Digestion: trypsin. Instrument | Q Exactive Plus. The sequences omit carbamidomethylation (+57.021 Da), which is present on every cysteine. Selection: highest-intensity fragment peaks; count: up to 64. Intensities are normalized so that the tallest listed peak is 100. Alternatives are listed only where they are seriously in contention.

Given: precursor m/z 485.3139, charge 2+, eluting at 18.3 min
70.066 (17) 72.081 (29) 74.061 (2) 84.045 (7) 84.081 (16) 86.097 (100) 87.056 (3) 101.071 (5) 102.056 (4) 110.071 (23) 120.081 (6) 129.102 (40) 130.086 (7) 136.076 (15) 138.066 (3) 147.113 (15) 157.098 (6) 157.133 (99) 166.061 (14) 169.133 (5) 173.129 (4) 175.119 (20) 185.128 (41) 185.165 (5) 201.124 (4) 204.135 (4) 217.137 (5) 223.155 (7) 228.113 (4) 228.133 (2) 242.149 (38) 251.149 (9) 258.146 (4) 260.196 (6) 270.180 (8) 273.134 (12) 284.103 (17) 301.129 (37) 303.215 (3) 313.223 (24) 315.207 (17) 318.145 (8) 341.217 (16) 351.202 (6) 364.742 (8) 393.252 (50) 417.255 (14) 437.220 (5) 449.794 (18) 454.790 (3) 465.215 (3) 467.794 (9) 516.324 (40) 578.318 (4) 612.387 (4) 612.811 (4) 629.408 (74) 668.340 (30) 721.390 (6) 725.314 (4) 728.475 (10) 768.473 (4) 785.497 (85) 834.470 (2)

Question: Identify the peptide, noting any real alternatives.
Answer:
1. ALGVIVNKR (0.99)

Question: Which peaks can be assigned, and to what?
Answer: 72.081 is immonium V; 84.081 is immonium K-NH3; 86.097 is immonium L/I; 87.056 is immonium N; 129.102 is int(GV-CO); 157.098 is int(GV); 157.133 is a2+; 175.119 is y1+; 185.128 is b2+; 242.149 is b3+; 270.180 is int(LGV); 303.215 is y2+; 313.223 is a4+; 315.207 is y5++; 341.217 is b4+; 364.742 is y6++; 393.252 is y7++; 417.255 is y3+; 449.794 is y8++; 516.324 is y4+; 612.387 is y5-NH3+; 629.408 is y5+; 728.475 is y6+; 768.473 is y7-NH3+; 785.497 is y7+

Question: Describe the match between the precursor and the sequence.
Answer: The theoretical m/z is 485.3138, which gives an error of +0.2 ppm.

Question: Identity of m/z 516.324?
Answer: The signal at m/z 516.324 corresponds to y4+, namely the last 4 residues (VNKR), charge 1+.